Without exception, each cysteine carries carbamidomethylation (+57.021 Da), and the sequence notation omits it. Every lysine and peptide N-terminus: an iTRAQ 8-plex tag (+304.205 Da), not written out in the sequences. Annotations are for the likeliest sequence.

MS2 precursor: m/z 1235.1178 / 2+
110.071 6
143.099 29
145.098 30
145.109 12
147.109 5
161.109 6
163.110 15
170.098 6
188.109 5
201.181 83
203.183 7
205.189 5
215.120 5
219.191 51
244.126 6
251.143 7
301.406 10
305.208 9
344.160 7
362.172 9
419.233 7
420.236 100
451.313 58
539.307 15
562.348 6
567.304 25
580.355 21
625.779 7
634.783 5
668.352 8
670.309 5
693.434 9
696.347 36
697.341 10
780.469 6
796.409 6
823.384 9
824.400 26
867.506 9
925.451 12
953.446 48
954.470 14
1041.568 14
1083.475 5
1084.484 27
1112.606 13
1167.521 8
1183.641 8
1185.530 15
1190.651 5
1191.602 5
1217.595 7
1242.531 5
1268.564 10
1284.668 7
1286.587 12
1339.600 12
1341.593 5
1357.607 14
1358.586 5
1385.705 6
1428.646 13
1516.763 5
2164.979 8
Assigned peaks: {"y1": 451.313, "y2": 580.355, "y3": 693.434, "y4": 780.469, "y5": 867.506, "y7": 1041.568, "y8": 1112.606, "y9": 1183.641, "y10": 1284.668, "y11": 1385.705, "y12": 1516.763, "b1": 420.236, "b2": 567.304, "b3": 696.347, "b4": 824.400, "b5": 953.446, "b6": 1084.484, "b7": 1185.530, "b8": 1286.587, "b9": 1357.607, "b10": 1428.646, "y2-H2O": 562.348, "b7-H2O": 1167.521, "b8-H2O": 1268.564, "b9-H2O": 1339.600, "a2": 539.307, "a3": 668.352, "a4": 796.409, "a5": 925.451, "internal-TAA": 244.126, "whole tag": 305.208}
Best match: DFEQEMTTAASSSSLEK
Confidence in the match: confident
Competing matches: none found
Modified residues: only the fixed ones
Theoretical neutral mass: 2468.2202 Da
Error: +0.3 ppm
Matched intensity: 58%
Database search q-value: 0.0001
Specificity: one end was not made by the enzyme
Stretches of unproven order: none

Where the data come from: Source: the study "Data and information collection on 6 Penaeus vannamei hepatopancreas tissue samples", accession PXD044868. The sample comes from Penaeus vannamei. Recorded for this sample: material: hepatopancreas; treatment: white spot syndrome virus infection; time: 12 h post infection. Digested with trypsin. For these measurements the instrument was Q Exactive HF.